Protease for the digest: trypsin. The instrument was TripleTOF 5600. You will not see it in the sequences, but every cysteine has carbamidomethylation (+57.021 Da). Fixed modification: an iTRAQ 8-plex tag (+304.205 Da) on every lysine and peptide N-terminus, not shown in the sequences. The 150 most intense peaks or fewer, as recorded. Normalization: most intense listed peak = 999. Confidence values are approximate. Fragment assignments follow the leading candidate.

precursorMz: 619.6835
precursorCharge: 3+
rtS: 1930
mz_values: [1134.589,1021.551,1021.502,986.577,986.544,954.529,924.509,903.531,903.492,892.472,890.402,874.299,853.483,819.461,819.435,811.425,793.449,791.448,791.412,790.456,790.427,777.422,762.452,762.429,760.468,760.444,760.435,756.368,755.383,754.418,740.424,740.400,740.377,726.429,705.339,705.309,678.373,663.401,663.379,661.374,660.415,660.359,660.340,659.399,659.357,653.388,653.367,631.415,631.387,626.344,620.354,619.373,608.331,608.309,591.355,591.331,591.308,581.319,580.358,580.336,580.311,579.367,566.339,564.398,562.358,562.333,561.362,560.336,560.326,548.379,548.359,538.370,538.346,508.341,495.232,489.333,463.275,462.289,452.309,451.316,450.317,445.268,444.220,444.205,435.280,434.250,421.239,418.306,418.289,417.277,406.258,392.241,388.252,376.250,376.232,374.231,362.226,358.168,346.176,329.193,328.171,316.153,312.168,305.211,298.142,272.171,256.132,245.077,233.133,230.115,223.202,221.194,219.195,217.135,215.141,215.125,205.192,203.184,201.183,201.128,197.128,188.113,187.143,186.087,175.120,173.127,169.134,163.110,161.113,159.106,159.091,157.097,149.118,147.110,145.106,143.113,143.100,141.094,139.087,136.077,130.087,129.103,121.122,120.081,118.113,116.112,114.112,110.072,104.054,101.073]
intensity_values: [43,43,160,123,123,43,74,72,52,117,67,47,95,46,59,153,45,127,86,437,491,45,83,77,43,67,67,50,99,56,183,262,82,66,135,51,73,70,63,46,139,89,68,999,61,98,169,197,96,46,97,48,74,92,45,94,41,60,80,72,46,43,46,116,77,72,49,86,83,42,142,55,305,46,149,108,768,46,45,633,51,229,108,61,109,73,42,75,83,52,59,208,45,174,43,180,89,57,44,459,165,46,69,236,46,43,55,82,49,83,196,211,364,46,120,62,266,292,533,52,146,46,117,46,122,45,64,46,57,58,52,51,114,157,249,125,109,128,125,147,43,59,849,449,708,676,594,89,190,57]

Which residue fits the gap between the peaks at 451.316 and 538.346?
gap=87.030; residue=serine (S); residue mass=87.032

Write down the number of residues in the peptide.
Length: 12 residues.

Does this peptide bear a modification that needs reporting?
No, there is none to report.

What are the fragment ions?
* 451.316 = y1
* 538.346 = y2
* 653.367 = y3
* 740.400 = y4
* 853.483 = y5
* 954.529 = y6
* 392.241 = b1
* 463.275 = b2
* 560.336 = b3
* 659.399 = b4
* 790.456 = b5
* 903.531 = b6
* 591.331 = y8-NH3++
* 445.268 = b2-H2O
* 986.577 = b7-H2O
* 435.280 = a2
* 346.176 = internal MLT
* 104.054 = Imm-M
* 305.211 = tag ion
* 114.112 = reporter ion
* 116.112 = reporter ion
* 118.113 = reporter ion
* 121.122 = reporter ion

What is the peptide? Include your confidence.
SAPVMLTLSDSK
Chance of being right: 90%
Competing matches: none

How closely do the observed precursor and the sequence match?
The error is -13.5 ppm, given a calculated m/z of 619.6919.

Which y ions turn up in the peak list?
y1, y2, y3, y4, y5 and y6.

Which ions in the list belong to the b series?
b1, b2, b3, b4, b5 and b6.

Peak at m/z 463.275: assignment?
The annotation at m/z 463.275 is b2, which stands for the first 2 residues (SA), charge 1+.